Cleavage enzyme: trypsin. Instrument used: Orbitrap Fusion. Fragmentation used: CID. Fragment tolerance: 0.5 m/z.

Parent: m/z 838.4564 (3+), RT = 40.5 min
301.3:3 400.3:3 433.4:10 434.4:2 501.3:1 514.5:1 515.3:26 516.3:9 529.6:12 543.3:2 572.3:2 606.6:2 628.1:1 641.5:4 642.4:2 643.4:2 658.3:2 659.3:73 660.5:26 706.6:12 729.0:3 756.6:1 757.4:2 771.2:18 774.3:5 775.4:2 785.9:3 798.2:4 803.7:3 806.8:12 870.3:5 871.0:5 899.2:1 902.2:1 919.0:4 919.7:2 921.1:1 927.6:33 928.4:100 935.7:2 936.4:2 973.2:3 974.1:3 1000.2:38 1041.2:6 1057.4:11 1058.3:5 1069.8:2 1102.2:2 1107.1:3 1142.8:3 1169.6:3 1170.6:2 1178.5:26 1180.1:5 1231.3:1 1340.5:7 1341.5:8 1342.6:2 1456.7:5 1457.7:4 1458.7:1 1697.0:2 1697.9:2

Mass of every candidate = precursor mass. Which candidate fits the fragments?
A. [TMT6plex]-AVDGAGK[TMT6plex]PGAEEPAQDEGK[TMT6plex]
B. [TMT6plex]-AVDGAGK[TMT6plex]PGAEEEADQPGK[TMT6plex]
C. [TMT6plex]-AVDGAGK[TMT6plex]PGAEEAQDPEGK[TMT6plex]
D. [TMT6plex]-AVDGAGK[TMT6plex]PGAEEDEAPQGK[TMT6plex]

C, namely [TMT6plex]-AVDGAGK[TMT6plex]PGAEEAQDPEGK[TMT6plex].

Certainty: 99%
Peak assignments: 928.4 = b15++; 659.3 = y4; 1000.2 = y16++; 660.5 = y4 M+1; 515.3 = b3; 771.2 = b12++; 706.6 = b11++; 529.6 = b7++; 806.8 = b13++; 1057.4 = y17++ or b7; 433.4 = y2; 516.3 = b3 M+1; 1041.2 = b17++; 1456.7 = y12; 774.3 = y5; 1457.7 = y12 M+1; 919.0 = b15-H2O++; 729.0 = y12++; 301.3 = b1; 1107.1 = y18++; 400.3 = b2; 775.4 = y5 M+1; 434.4 = y2 M+1